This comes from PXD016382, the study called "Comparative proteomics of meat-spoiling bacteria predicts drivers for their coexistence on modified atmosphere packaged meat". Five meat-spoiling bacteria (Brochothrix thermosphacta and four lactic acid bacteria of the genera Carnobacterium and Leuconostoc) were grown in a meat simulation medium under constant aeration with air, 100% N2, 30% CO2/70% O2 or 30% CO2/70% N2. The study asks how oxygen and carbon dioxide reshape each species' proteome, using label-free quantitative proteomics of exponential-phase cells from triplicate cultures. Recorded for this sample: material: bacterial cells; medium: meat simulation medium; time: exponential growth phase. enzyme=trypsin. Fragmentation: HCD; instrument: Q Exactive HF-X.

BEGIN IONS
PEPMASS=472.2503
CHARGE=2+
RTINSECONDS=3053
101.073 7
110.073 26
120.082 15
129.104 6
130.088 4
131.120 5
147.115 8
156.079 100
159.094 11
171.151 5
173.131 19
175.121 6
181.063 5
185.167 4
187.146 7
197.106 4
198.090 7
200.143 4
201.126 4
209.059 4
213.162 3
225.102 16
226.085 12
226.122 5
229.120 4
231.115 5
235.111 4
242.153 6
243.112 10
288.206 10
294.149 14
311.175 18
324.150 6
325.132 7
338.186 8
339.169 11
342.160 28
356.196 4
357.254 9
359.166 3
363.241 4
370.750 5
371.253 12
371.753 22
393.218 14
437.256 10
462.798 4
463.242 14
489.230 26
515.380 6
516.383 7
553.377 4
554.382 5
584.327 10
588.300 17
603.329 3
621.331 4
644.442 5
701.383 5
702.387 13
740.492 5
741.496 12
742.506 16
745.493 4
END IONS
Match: QNIVFWH (confidence 99%)
Modifications: none; Chemical formula: C46H62N12O10; Calculated monoisotopic mass: 942.4712 Da; Cleavages seen: 5 of 6; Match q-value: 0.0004; Termini: one end was not made by the enzyme; Order not shown by the fragments: Q1-N2
Explained peaks:
101.073  a1
110.073  imm. H
120.082  imm. F
156.079  y1
159.094  imm. W
185.167  internal-IV-CO
213.162  internal-IV
225.102  b2-H2O
226.085  b2-NH3
243.112  b2
324.150  y2-H2O
338.186  b3-H2O
339.169  b3-NH3
342.160  y2
356.196  b3
437.256  b4-H2O
463.242  p-H2O++
489.230  y3
584.327  b5-H2O
588.300  y4
701.383  y5